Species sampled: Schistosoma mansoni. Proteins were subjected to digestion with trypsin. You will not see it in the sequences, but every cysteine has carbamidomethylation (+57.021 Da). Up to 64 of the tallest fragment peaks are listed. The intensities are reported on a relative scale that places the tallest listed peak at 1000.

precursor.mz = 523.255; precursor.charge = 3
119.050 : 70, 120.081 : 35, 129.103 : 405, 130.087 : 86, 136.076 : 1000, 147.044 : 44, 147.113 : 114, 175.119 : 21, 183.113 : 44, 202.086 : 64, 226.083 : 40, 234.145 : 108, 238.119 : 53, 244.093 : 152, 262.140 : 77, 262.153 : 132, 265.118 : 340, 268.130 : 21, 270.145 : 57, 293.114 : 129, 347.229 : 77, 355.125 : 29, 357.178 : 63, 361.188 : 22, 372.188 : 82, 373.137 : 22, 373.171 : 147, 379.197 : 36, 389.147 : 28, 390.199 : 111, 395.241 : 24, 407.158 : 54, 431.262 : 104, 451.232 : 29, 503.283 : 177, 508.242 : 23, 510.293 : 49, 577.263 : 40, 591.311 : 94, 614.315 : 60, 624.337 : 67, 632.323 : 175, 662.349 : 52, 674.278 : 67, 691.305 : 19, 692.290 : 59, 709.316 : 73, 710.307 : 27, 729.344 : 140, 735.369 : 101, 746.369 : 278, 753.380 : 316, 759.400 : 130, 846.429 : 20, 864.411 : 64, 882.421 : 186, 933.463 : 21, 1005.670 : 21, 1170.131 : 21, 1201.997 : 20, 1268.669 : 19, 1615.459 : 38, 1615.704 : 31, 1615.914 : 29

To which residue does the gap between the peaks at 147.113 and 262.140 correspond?
That is a gap of 115.027, so it matches aspartate (D) (residue mass 115.027).

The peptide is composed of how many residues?
13 residues.

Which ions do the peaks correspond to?
y1	147.11
y2	262.14
y3	390.20
y4	503.28
y5	632.32
y6	746.37
b3	379.20
b4	508.24
b6	709.32
y1-18	129.10
y1-17	130.09
y3-18	372.19
y3-17	373.17
y5-18	614.32
y6-17	729.34
b3-18	361.19
b5-18	577.26
b6-18	691.31
b6-17	692.29
int. NE-18	226.08
int. NE	244.09
int. YE-28	265.12
int. YE	293.11
int. LNE	357.18
imm Y	136.08

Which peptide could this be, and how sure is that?
SKYESNLNELQDK (90%)

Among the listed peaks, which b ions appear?
b3, b4 and b6.

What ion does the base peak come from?
The peak at m/z 136.076 comes from imm Y, that is, the immonium ion of tyrosine.

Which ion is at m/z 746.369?
It is y6 at m/z 746.369: the last 6 residues (NELQDK), charge 1+.